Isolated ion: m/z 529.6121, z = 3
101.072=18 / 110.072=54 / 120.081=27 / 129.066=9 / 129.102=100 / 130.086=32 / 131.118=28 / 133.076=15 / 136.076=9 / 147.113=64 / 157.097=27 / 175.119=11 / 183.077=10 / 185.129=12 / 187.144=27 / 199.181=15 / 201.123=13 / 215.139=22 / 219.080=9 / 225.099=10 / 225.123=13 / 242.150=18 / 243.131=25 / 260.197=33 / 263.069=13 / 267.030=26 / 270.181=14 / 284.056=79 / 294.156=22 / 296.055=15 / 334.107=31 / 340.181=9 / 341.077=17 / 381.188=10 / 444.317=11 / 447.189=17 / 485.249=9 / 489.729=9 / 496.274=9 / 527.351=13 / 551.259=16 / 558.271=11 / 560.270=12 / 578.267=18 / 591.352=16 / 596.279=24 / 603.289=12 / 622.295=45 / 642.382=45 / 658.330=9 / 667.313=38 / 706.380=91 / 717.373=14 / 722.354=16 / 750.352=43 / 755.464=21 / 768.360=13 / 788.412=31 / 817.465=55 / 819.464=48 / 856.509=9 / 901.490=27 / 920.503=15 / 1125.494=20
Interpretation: GVHSSQATLDM(ox)ALLK
Estimated confidence: secure
Competing matches: none close
Mods: oxidation on M11 | Chemical formula: C67H115N19O23S | Calculated mass: 1585.8134 Da | Share of listed intensity explained: 61% | Bonds covered: 12 of 14 | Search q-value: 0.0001 | Protein's organism: Danio rerio | Measured neutral mass: 1585.814 Da
Fragment assignments:
m/z 101.072: Imm-Q
m/z 110.072: Imm-H
m/z 129.102: a2
m/z 130.086: y1-17
m/z 147.113: y1
m/z 157.097: b2
m/z 185.129: int AL
m/z 187.144: y3(2+)
m/z 215.139: int TL
m/z 219.080: int M(ox)A
m/z 225.099: int HS
m/z 260.197: y2
m/z 263.069: int DM(ox)
m/z 294.156: b3
m/z 334.107: int DM(ox)A
m/z 381.188: b4
m/z 444.317: y4
m/z 447.189: int LDM(ox)A
m/z 489.729: b10-18(2+)
m/z 496.274: y9(2+)
m/z 527.351: y5-64
m/z 578.267: b6-18
m/z 591.352: y5
m/z 596.279: b6
m/z 642.382: y6-64
m/z 667.313: b7
m/z 706.380: y6
m/z 750.352: b8-18
m/z 755.464: y7-64
m/z 768.360: b8
m/z 819.464: y7
m/z 856.509: y8-64
m/z 920.503: y8
m/z 1125.494: b11-18

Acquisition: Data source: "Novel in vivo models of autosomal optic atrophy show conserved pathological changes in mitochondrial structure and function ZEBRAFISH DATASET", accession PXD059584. Material from Danio rerio was analysed. The protein sample was treated with trypsin for digestion. MS used: Q Exactive. Processing: isotope clusters collapsed and converted to charge 1; other peaks left as measured.